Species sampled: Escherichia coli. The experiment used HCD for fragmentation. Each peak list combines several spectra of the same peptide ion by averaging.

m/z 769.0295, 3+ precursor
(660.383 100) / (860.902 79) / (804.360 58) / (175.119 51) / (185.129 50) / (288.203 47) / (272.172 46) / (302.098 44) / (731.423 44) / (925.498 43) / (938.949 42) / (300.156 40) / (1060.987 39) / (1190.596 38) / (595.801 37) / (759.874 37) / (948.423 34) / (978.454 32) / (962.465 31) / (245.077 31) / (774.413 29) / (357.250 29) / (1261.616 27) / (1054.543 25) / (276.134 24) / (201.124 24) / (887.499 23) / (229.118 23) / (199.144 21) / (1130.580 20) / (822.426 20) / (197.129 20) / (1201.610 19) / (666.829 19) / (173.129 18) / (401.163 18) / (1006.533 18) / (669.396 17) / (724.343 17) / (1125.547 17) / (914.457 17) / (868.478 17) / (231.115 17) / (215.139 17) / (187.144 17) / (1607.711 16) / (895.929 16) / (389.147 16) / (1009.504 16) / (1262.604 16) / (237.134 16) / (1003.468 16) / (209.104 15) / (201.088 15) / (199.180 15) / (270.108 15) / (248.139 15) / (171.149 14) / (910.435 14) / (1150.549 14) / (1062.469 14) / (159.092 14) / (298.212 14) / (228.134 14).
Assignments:
y1 +R	175.12
y2 +P	272.17
y5 +PYK	660.38
y6 +A	731.42
y7 +H	868.48
y8 +G	925.50
y9 +E	1054.54
y10 +F	1201.61
y11^2 +M	666.83
y12^2 +D	724.34
y13 +C(cam)	1607.71
y13^2	804.36
y14^2 +I	860.90
y15^2 +V	910.44
y16^2 +G	938.95
y17^2 +E	1003.47
y18^2 +D	1060.99
b2 +AL	185.13
b3 +D	300.16
int LD-CO	201.12
int HA	209.10
int LD	229.12
int DE	245.08
int DEG	302.10
int IC(cam)D	389.15
int DEGV	401.16
Match: ALDEGVIC(cam)DMFEGHAPYKPR
Est. probability: 0.99
Modified residues: carbamidomethylation on C8 | Theoretical neutral mass: 2304.0667 Da | Source protein: Uncharacterized protein YjjI (yjjI, P37342) | Location: 51-70 | Species: Escherichia coli | Order taken from the database: A1-L2, P16-K18